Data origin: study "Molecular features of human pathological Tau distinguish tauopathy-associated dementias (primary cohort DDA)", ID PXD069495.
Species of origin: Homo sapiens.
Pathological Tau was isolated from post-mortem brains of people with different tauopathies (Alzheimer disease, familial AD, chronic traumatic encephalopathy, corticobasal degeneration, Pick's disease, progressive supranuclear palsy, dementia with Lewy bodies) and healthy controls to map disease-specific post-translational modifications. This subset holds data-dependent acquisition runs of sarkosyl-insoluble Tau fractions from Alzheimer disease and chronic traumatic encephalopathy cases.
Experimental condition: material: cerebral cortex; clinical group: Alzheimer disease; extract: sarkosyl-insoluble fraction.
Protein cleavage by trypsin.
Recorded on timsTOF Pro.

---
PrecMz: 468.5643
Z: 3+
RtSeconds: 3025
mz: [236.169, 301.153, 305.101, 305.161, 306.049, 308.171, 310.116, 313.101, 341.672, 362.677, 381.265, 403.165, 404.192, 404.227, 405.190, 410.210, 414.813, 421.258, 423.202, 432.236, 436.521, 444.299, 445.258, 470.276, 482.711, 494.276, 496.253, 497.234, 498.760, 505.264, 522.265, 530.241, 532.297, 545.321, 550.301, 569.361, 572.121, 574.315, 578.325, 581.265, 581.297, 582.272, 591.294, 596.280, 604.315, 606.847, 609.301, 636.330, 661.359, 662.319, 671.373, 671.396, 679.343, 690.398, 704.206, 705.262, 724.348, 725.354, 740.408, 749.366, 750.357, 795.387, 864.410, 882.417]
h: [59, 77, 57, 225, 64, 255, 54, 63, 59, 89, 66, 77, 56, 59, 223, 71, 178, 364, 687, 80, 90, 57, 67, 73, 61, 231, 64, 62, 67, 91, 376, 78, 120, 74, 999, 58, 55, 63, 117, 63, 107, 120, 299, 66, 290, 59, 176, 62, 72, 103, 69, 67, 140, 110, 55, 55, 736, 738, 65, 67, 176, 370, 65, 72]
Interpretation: HGLDVSAC[Propionamide]EVFR (confidence 0.99)
Modified residues: propionamide on C8 | Protein match: Coronin-2B (CORO2B, Q9UQ03) | Position in protein: 328-339 | Taxon: Homo sapiens | Order not shown by the fragments: H1-L3, V10-R12
Interpreted peaks: 305.16 -> y2-NH3, 308.17 -> b3, 362.68 -> y5++, 403.17 -> internal-C[Propionamide]EV, 404.23 -> y3-NH3, 405.19 -> b4-H2O, 421.26 -> y3, 423.20 -> b4, 494.28 -> a5, 522.27 -> b5, 550.30 -> y4, 591.29 -> b6-H2O, 609.30 -> b6, 724.35 -> y5, 795.39 -> y6, 864.41 -> y7-H2O, 882.42 -> y7